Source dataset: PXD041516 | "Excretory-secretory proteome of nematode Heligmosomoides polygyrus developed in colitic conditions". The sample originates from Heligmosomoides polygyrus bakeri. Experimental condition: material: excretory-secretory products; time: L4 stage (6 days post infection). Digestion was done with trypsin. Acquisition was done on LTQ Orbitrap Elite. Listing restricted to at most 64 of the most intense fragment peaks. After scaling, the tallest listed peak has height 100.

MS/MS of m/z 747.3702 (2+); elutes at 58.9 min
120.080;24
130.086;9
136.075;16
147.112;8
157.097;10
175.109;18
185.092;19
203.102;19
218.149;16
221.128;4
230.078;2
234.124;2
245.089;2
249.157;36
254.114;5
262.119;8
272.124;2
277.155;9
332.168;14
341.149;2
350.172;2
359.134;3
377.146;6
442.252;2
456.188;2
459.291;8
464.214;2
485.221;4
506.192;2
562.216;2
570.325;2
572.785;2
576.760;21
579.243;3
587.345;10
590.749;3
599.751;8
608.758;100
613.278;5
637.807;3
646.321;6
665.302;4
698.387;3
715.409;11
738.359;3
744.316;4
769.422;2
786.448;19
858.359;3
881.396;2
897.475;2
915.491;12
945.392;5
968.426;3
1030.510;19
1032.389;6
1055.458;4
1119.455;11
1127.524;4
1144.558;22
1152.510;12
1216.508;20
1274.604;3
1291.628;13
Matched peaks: 147.112 -> y1, 218.149 -> y2, 459.291 -> y4, 587.345 -> y5, 715.409 -> y6, 786.448 -> y7, 915.491 -> y8, 1030.510 -> y9, 1144.558 -> y10, 572.785 -> y10^2+, 1291.628 -> y11, 646.321 -> y11^2+, 203.102 -> b2, 350.172 -> b3, 464.214 -> b4, 579.243 -> b5, 130.086 -> y1-NH3, 570.325 -> y5-NH3, 698.387 -> y6-NH3, 769.422 -> y7-NH3, 897.475 -> y8-H2O, 1127.524 -> y10-NH3, 1274.604 -> y11-NH3, 637.807 -> y11-NH3^2+, 185.092 -> b2-H2O, 562.216 -> b5-NH3, 175.109 -> a2, 738.359 -> p-H2O^2+, 230.078 -> int(ND), 234.124 -> int(FN-CO), 262.119 -> int(FN), 377.146 -> int(FND), 506.192 -> int(FNDE), 120.080 -> F immonium
Ranking:
  TTFNDEAQQQLAK (90%)
Modifications: none; Formula: C63H100N18O24; Theoretical neutral mass: 1492.7158 Da; Matched intensity: 47%; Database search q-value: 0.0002; Cleavage: one end was not made by the enzyme; Stretches of unproven order: Q10-L11